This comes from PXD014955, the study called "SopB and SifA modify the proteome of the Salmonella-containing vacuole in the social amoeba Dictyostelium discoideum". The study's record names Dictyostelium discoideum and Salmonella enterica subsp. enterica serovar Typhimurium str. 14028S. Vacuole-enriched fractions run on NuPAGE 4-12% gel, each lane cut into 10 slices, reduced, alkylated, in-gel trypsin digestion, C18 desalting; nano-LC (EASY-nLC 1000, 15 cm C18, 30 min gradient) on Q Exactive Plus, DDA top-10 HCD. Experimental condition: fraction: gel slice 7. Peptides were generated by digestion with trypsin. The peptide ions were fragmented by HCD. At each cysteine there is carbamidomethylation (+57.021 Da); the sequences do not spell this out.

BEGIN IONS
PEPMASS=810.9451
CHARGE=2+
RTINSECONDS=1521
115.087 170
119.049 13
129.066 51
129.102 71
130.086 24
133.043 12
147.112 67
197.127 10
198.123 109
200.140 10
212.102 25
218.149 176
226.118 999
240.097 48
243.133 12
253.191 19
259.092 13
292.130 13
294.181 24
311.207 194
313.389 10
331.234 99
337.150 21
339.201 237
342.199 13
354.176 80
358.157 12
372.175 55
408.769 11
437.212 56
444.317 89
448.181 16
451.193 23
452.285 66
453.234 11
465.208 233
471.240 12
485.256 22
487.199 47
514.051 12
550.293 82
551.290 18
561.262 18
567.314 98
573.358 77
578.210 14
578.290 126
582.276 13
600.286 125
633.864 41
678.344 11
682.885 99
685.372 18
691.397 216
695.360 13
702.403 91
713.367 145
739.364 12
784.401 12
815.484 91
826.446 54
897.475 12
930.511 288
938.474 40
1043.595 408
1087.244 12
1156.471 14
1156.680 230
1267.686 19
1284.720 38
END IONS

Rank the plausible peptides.
[Gln->pyro-Glu]-QQPQILDIEELIAK [very high]

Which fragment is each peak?
  147.112 y1
  218.149 y2
  331.234 y3
  444.317 y4
  573.358 y5
  702.403 y6
  815.484 y7
  930.511 y8
  1043.595 y9
  1156.680 y10
  691.397 y12++
  240.097 b2
  337.150 b3
  465.208 b4
  578.290 b5
  129.102 y1-H2O
  130.086 y1-NH3
  200.140 y2-H2O
  685.372 y6-NH3
  633.864 y11-H2O++
  682.885 y12-NH3++
  448.181 b4-NH3
  561.262 b5-NH3
  212.102 a2
  437.212 a4
  550.293 a5
  198.123 QP-CO internal
  226.118 QP internal
  243.133 IE internal
  259.092 EE internal
  339.201 PQI internal
  342.199 ILD internal
  354.176 QPQ internal
  358.157 DIE internal
  372.175 IEE internal
  452.285 PQIL internal
  471.240 LDIE internal
  485.256 IEEL internal
  487.199 DIEE internal
  567.314 PQILD internal